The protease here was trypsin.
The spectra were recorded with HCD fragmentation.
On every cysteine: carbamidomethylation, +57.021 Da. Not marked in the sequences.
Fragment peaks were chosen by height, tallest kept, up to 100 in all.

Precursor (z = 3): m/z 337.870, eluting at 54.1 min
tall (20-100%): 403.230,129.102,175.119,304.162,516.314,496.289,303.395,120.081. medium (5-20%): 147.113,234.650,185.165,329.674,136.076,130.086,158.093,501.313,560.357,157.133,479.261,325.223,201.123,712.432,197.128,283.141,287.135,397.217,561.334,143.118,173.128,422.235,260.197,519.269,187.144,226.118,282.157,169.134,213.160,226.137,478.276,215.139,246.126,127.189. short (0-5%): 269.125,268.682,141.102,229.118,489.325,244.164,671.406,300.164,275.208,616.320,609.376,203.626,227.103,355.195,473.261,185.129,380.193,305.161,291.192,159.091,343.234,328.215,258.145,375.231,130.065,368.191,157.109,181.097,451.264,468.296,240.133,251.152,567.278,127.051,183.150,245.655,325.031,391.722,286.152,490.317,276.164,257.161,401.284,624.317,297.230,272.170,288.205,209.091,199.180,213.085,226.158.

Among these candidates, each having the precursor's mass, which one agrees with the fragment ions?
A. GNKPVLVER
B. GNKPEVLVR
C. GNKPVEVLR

Best fit: A
Matching the b and y ions to the spectrum gives 9 for A, 4 for B and 7 for C.

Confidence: confident
Assigned peaks: 403.23 is y3, 175.12 is y1, 304.16 is y2, 516.31 is y4, 496.29 is b5, 185.17 is int VL-CO, 158.09 is y1-NH3, 479.26 is b5-NH3, 325.22 is int KPV, 201.12 is int VE-CO, 712.43 is y6, 197.13 is int PV, 283.14 is b3-NH3, 287.14 is y2-NH3, 397.22 is b4, 282.16 is b3-H2O, 169.13 is int PV-CO, 213.16 is int VL, 478.28 is b5-H2O, 229.12 is int VE, 300.16 is b3, 609.38 is b6, 380.19 is b4-NH3, 157.11 is y1-H2O, 468.30 is a5, 240.13 is b5-NH3++, 286.15 is y2-H2O, 272.17 is a3